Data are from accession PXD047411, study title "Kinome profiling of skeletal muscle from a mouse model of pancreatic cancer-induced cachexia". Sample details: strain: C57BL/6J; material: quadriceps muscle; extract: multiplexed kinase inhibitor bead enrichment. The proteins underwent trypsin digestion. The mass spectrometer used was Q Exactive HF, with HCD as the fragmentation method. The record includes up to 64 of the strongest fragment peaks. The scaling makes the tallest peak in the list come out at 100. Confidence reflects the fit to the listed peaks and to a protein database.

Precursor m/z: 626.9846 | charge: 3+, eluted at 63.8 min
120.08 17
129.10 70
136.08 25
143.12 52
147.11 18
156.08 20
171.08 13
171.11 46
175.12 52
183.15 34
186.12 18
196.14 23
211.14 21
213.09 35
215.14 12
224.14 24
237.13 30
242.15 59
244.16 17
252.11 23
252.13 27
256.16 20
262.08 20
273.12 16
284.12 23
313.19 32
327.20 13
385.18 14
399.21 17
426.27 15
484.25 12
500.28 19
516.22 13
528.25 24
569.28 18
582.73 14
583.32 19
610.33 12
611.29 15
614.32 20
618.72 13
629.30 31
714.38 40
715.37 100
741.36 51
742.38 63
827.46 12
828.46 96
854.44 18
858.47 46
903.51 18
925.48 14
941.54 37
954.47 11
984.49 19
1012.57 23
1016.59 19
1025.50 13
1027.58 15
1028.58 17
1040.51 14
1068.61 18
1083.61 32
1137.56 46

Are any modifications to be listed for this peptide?
Negative.

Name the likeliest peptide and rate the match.
#1 HNYTLLPDALNVEHSR (secure)

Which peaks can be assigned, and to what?
| m/z | ion |
|---|---|
| 175.12 | y1 |
| 399.21 | y3 |
| 528.25 | y4 |
| 741.36 | y6 |
| 854.44 | y7 |
| 925.48 | y8 |
| 1040.51 | y9 |
| 1137.56 | y10 |
| 569.28 | y10^2 |
| 252.11 | b2 |
| 516.22 | b4 |
| 629.30 | b5 |
| 742.38 | b6 |
| 954.47 | b8 |
| 1025.50 | b9 |
| 611.29 | b5-18 |
| 284.12 | int(PDA) |
| 327.20 | int(LNV) |
| 136.08 | Imm-Y |

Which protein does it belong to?
Nebulin (Neb, A0A571BF58), residues 1649 to 1664.